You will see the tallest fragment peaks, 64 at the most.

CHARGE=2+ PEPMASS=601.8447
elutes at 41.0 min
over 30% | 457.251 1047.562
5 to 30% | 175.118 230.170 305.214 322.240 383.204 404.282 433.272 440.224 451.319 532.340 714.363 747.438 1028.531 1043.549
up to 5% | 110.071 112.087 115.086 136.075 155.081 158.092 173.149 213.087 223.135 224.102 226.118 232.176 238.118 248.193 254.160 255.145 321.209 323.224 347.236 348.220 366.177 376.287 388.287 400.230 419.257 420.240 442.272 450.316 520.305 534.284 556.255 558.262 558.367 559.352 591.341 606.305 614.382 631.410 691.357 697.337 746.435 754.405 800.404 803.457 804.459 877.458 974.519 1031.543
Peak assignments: 175.118: y(1) +R, 400.230: y(3) +PQ, 457.251: y(4) +G, 404.282: b(1) +(+304.21)-V, 532.340: b(2) +Q, 631.410: b(3) +V, 746.435: b(4) +D, 803.457: b(5) +G, 158.092: y(1)-NH3, 383.204: y(3)-NH3, 440.224: y(4)-NH3, 614.382: b(3)-NH3, 376.287: a(1), 112.087: imm(R-NH3), 305.214: whole tag
Rank 1: (+304.21)-VQVDGPQR
Confidence: confident
Lower-ranked matches: none found
Mods: a TMTpro tag on the N-terminus
Theoretical neutral mass: 1201.6740 Da
Precursor error: +0.7 ppm
Intensity explained: 45%
Bonds covered: 6 of 7
Source protein: Cysteine-rich motor neuron 1 protein (Crim1, Q9JLL0)
Location: 998-1005
Organism: Mus musculus
Order not fixed by the main ion series: P6-Q7

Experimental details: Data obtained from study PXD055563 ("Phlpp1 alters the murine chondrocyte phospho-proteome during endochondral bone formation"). This sample is of Mus musculus origin. Recorded for this sample: material: chondrocytes; extract: total protein (unenriched); fraction: 09. Proteins were subjected to digestion with trypsin. The peptides were measured on Orbitrap Fusion Lumos.